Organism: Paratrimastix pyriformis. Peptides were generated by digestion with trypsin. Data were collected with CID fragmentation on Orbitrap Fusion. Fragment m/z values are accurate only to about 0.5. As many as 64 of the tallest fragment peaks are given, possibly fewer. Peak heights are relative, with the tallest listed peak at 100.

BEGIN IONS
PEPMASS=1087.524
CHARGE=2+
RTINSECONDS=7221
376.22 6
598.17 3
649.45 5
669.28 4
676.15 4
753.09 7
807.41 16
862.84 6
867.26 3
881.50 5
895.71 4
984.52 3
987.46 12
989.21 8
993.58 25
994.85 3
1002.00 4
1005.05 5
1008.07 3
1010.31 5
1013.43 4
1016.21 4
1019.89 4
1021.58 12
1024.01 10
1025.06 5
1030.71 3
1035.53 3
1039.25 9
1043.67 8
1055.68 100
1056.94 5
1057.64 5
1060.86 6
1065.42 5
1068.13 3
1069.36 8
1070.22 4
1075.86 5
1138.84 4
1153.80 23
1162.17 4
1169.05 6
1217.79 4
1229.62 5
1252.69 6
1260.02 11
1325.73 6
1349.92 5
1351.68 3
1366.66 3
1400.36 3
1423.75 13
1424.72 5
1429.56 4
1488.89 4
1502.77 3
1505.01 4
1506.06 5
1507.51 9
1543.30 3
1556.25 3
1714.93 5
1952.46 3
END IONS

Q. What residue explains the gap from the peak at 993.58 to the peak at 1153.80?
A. Taking the difference yields 160.22, in agreement with cysteine (C) with carbamidomethylation, residue mass 160.03.

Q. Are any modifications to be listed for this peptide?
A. Yes, list carbamidomethylation on C3, carbamidomethylation on C11, carbamidomethylation on C15 and a TMT 6/10/11-plex tag on K17.

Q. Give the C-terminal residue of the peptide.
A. Lysine, symbol K.

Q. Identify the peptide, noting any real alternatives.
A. TVC[Carbamidomethyl]VSGFGNVC[Carbamidomethyl]WGTC[Carbamidomethyl]LK[TMT6plex] 0.99

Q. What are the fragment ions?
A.
993.58  y6
1153.80  y7
807.41  y5
1423.75  y10
987.46  y15 2+
1021.58  b10
1507.51  b14-H2O
376.22  y1
1252.69  y8
649.45  y3
1714.93  y13
1366.66  y9